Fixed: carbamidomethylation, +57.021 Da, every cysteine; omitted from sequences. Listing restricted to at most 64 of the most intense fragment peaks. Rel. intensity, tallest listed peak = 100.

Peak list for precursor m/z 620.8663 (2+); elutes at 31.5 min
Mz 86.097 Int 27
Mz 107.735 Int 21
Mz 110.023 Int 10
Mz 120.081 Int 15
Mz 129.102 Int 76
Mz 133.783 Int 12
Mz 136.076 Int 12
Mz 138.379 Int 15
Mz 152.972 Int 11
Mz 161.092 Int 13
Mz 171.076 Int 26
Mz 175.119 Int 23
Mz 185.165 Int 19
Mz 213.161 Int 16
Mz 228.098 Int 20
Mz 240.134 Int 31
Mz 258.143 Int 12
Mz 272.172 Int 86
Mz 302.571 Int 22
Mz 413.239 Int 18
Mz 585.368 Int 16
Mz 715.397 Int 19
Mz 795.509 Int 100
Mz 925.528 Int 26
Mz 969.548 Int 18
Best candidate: VIEALISKDPR - 99%
Modified residues: none; Formula: C55H97N15O17; Calculated monoisotopic mass: 1239.7187 Da; Bond coverage: 5 of 10; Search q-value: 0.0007; Protein match: Protein transport protein SEC31 (ASPBRDRAFT_39048, A0A1L9UYA8); Residues: 453-463; Neutral mass: 1239.718 Da; Order not shown by the fragments: V1-I2, E3-A4, I6-D9
Peak assignments:
Mz 86.097 Int 27 (immonium L/I)
Mz 107.735 Int 21 (unassigned)
Mz 110.023 Int 10 (unassigned)
Mz 120.081 Int 15 (unassigned)
Mz 129.102 Int 76 (unassigned)
Mz 133.783 Int 12 (unassigned)
Mz 136.076 Int 12 (unassigned)
Mz 138.379 Int 15 (unassigned)
Mz 152.972 Int 11 (unassigned)
Mz 161.092 Int 13 (unassigned)
Mz 171.076 Int 26 (unassigned)
Mz 175.119 Int 23 (y1)
Mz 185.165 Int 19 (a2)
Mz 213.161 Int 16 (b2)
Mz 228.098 Int 20 (unassigned)
Mz 240.134 Int 31 (unassigned)
Mz 258.143 Int 12 (unassigned)
Mz 272.172 Int 86 (y2)
Mz 302.571 Int 22 (unassigned)
Mz 413.239 Int 18 (b4)
Mz 585.368 Int 16 (unassigned)
Mz 715.397 Int 19 (y6)
Mz 795.509 Int 100 (unassigned)
Mz 925.528 Int 26 (unassigned)
Mz 969.548 Int 18 (b9)

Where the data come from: Sample species: Aspergillus brasiliensis CBS 101740. Recorded for this sample: strain: CBS 101740; material: conidia; treatment: pulsed light; dose: 1.24 J/cm2. Proteins were subjected to digestion with trypsin. MS/MS acquired on Q Exactive HF.